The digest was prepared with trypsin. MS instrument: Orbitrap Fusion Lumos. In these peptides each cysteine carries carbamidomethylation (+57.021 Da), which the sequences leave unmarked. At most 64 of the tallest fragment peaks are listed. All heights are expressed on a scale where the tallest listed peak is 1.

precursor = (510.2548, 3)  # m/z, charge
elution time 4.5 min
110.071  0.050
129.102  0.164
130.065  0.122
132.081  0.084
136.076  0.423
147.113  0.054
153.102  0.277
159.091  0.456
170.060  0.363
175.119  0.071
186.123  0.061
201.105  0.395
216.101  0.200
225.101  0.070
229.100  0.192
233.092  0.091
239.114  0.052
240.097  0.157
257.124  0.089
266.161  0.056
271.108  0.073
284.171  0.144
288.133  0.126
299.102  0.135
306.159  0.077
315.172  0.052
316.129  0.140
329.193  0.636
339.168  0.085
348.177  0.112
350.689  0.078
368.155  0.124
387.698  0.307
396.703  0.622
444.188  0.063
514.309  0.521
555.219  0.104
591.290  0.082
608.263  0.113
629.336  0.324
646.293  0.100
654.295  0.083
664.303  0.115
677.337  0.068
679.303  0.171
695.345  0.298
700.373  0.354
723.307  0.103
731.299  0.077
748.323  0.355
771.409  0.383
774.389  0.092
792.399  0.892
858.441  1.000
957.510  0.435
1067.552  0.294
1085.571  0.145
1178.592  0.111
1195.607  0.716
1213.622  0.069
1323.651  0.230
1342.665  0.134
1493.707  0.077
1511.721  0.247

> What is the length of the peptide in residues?
Peptide length = 14 residues.

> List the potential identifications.
WEQQVSAADGKPGR
Estimated confidence: secure
Other possibilities: nothing close

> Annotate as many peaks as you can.
175.119 [y1]; 329.193 [y3]; 514.309 [y5]; 629.336 [y6]; 315.172 [y6(2+)]; 700.373 [y7]; 350.689 [y7(2+)]; 771.409 [y8]; 858.441 [y9]; 957.510 [y10]; 1085.571 [y11]; 1213.622 [y12]; 1342.665 [y13]; 316.129 [b2]; 444.188 [b3]; 1067.552 [y11-18]; 1195.607 [y12-18]; 555.219 [b4-17]; 288.133 [a2]; 186.123 [int. GK]; 257.124 [int. QQ]; 159.091 [immonium W]

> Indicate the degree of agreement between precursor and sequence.
We calculate m/z 510.2549, so the error is -0.3 ppm.